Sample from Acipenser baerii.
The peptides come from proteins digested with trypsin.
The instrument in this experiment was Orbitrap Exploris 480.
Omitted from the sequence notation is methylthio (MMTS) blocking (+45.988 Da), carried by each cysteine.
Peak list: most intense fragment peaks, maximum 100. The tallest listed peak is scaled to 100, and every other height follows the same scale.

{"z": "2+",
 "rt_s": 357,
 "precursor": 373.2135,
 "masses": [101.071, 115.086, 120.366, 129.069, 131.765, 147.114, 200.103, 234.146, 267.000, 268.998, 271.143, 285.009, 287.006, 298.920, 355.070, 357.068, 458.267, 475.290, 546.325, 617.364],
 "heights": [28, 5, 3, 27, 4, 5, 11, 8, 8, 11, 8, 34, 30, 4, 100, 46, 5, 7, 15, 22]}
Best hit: GAAAQLSK
Probability: 0.99
Lower-ranked matches: nothing close
Modifications: none | Formula: C31H56N10O11 | Monoisotopic mass: 744.4130 Da | Intensity explained: 29% | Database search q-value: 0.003 | Measured neutral mass: 744.412 Da
Assigned peaks:
m/z 147.114: y1
m/z 234.146: y2
m/z 475.290: y4
m/z 546.325: y5
m/z 617.364: y6
m/z 200.103: b3
m/z 271.143: b4
m/z 458.267: y4-NH3
m/z 101.071: a2